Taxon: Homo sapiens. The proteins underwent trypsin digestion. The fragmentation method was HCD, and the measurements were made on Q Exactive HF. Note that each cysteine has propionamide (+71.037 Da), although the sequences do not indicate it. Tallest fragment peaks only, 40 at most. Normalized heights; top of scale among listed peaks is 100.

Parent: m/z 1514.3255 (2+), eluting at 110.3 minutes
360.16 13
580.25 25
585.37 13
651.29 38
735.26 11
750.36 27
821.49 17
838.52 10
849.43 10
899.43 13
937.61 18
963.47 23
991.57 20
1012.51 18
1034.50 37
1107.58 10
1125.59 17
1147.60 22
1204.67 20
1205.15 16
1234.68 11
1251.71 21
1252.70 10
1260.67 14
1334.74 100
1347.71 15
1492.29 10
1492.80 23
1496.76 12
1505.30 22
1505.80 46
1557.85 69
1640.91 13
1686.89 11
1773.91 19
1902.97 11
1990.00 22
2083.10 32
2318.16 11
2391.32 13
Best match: LMDLFPLSELVEFLEANEVPRPVTLR
Match confidence: 90%
Modifications: none; Elemental formula: C139H223N33O40S; Theoretical neutral mass: 3026.6151 Da; Mass error: +7.1 ppm; Explained intensity: 42%; Bond coverage: 8 of 25; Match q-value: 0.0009; Measured neutral mass: 3026.636 Da
Peaks accounted for:
mz,ion
360.16,b3
585.37,y5
821.49,y7-NH3
838.52,y7
937.61,y8
991.57,y17++
1147.60,y20-NH3++
1204.67,y21++
1234.68,y11-NH3
1251.71,y11
1334.74,y23++
1505.30,p-H2O++
1505.80,p-NH3++
1640.91,y14
2391.32,y21-NH3